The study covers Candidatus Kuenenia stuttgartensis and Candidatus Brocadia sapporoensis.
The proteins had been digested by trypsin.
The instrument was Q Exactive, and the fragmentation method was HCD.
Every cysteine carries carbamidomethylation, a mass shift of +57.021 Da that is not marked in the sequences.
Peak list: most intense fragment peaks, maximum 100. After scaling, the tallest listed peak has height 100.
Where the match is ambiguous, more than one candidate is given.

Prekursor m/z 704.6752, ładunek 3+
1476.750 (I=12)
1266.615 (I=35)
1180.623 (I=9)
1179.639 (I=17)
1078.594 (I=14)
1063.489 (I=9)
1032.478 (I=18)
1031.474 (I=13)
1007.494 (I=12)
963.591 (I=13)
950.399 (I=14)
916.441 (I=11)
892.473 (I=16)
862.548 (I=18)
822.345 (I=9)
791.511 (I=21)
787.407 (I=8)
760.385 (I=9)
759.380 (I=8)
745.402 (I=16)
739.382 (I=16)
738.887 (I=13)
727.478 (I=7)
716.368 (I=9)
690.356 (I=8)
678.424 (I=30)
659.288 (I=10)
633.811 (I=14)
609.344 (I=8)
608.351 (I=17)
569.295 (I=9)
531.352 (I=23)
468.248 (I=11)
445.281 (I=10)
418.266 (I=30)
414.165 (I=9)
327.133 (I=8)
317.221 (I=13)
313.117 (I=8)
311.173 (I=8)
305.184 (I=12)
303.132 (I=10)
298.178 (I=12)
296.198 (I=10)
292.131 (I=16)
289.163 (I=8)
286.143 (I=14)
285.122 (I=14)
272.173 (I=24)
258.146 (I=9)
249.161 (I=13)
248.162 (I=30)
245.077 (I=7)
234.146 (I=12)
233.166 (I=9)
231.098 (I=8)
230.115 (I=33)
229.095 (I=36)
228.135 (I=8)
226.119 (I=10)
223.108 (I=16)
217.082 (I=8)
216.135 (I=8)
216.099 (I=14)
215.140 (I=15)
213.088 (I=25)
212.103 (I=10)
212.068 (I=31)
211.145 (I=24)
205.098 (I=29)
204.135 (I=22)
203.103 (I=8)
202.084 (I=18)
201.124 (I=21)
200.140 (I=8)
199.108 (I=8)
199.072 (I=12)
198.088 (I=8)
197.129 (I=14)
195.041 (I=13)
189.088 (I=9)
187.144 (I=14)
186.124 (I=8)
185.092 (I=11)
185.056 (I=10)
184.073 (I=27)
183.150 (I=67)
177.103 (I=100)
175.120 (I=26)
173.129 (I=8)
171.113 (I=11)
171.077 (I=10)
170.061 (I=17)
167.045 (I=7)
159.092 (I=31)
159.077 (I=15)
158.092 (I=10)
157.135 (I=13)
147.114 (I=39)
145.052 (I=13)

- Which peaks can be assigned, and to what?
  147.114 (y(1)); 204.135 (y(2)); 317.221 (y(3)); 445.281 (y(4)); 608.351 (y(5)); 745.402 (y(6)); 892.473 (y(7)); 1007.494 (y(8)); 1266.615 (y(11)); 633.811 (y(11)++); 690.356 (y(12)++); 1476.750 (y(13)); 738.887 (y(13)++); 205.098 (b(2)); 292.131 (b(3)); 186.124 (y(2)-H2O); 177.103 (a(2)); 285.122 (internal SNT-H2O); 298.178 (internal PIS); 303.132 (internal SNT); 739.382 (y(13)++ isotope)

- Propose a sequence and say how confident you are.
  GFSNTEPISTADFHYQLGK
Certainty: secure
Close rivals: n/a
Probably co-isolated: NNTDTALFLGITK [z=2] - 229.095 (b(2)); 248.162 (y(2)); 418.266 (y(4)); 531.352 (y(5)); 678.424 (y(6)); 791.511 (y(7)); 862.548 (y(8)); 963.591 (y(9))